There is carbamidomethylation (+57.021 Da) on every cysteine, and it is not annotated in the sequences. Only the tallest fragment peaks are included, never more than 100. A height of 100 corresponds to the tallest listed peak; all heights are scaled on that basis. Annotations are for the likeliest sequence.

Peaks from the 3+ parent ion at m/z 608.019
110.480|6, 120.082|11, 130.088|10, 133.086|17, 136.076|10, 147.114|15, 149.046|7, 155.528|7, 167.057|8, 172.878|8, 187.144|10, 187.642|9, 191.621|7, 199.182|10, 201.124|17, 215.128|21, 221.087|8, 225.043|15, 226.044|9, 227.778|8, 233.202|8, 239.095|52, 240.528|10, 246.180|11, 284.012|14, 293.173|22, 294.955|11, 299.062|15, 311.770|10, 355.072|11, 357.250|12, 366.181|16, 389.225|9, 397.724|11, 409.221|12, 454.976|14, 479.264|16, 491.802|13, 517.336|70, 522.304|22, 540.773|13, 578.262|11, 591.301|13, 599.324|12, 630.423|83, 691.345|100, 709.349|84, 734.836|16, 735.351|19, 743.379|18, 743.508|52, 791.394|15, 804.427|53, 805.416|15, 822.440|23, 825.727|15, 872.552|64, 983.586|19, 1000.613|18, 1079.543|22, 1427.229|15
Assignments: 147.114: y1 +K | 246.180: y2 +V | 517.336: y5 +TAV | 630.423: y6 +L | 743.508: y7 +L | 872.552: y8 +Q[+0.9840] | 1000.613: y9 +Q | 366.181: b3 +IDH | 479.264: b4 +L | 709.349: b6 +ET | 822.440: b7 +I | 1079.543: b9 +QQ[+0.9840] | 130.088: y1-NH3 | 983.586: y9-NH3 | 491.802: y9-H2O 2+ | 691.345: b6-H2O | 804.427: b7-H2O | 201.124: a2
Assignment: IDHLETIQQ[+0.9840]LLTAVVK (0.99)
Chemical formula: C82H140N20O26
Calculated mass: 1821.0248 Da
Share of listed intensity explained: 55%
Bond coverage: 10 of 15
From protein: YEATS domain-containing protein 2 (YEATS2, Q9ULM3)
Location: 1144-1159
Taxon: Homo sapiens

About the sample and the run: Species: Homo sapiens. Cleaved with trypsin. Precursors were fragmented using HCD.